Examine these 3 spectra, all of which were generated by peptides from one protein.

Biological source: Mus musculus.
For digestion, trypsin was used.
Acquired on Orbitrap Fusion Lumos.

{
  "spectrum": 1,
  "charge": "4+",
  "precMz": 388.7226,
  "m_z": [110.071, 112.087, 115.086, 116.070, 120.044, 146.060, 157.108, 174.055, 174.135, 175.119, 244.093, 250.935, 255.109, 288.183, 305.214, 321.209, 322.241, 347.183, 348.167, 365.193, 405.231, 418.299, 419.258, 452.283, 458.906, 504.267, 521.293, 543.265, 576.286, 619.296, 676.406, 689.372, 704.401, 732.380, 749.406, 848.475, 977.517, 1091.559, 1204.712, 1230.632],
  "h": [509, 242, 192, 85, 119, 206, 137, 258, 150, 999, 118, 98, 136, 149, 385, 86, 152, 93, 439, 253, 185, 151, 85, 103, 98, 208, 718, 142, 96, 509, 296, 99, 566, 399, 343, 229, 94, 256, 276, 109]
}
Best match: [+304.2071]-RNEVLDRW[+3.9949]R
Est. probability: 0.90
Not ruled out: none in contention
Assigned peaks: 175.119 = y1, 365.193 = y2, 521.293 = y3, 749.406 = y5, 848.475 = y6, 977.517 = y7, 1091.559 = y8, 288.183 = b2++, 704.401 = b3, 157.108 = y1-H2O, 347.183 = y2-H2O, 348.167 = y2-NH3, 504.267 = y3-NH3, 619.296 = y4-NH3, 732.380 = y5-NH3, 676.406 = a3, 244.093 = NE internal, 112.087 = immonium R-NH3, 305.214 = intact tag

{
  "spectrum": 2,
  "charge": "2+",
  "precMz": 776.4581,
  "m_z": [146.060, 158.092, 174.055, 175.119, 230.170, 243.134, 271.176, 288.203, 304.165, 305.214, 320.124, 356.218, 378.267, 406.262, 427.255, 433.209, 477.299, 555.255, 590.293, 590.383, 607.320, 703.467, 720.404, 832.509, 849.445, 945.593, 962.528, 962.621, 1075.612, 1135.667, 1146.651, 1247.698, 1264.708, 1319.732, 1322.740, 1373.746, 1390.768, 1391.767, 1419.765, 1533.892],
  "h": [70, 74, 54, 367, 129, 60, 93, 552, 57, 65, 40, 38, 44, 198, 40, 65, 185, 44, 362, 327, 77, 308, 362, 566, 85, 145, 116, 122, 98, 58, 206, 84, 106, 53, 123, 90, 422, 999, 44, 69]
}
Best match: [+304.2071]-TALLELW[+3.9949]ELR
Est. probability: 0.90
Not ruled out: none in contention
Assigned peaks: 175.119 = y1, 288.203 = y2, 607.320 = y4, 720.404 = y5, 849.445 = y6, 962.528 = y7, 1075.612 = y8, 1146.651 = y9, 406.262 = b1, 477.299 = b2, 590.383 = b3, 703.467 = b4, 832.509 = b5, 945.593 = b6, 1135.667 = b7, 1264.708 = b8, 158.092 = y1-NH3, 271.176 = y2-NH3, 590.293 = y4-NH3, 378.267 = a1, 243.134 = LE internal, 304.165 = LW[+3.9949] internal, 320.124 = W[+3.9949]E internal, 356.218 = LLE internal, 427.255 = ALLE internal, 433.209 = ELW[+3.9949] internal, 305.214 = intact tag

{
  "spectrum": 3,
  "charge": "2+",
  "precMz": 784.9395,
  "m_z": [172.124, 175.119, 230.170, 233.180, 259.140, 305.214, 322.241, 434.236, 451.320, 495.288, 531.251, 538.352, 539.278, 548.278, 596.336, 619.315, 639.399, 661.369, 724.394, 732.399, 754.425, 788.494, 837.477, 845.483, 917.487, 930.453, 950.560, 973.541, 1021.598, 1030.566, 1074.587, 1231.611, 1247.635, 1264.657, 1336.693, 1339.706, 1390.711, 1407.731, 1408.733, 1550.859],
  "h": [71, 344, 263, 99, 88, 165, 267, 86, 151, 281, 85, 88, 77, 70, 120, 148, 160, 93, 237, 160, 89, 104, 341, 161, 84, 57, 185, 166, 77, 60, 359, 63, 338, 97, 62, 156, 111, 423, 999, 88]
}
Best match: [+304.2071]-W[+3.9949]TQLLANSATR
Est. probability: 0.90
Not ruled out: none in contention
Assigned peaks: 175.119 = y1, 434.236 = y4, 548.278 = y5, 619.315 = y6, 732.399 = y7, 845.483 = y8, 973.541 = y9, 1074.587 = y10, 495.288 = b1, 596.336 = b2, 724.394 = b3, 837.477 = b4, 950.560 = b5, 1021.598 = b6, 259.140 = y2-NH3, 531.251 = y5-NH3, 305.214 = intact tag

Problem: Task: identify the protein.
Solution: Spectrin alpha chain, non-erythrocytic 1 (Sptan1, P16546).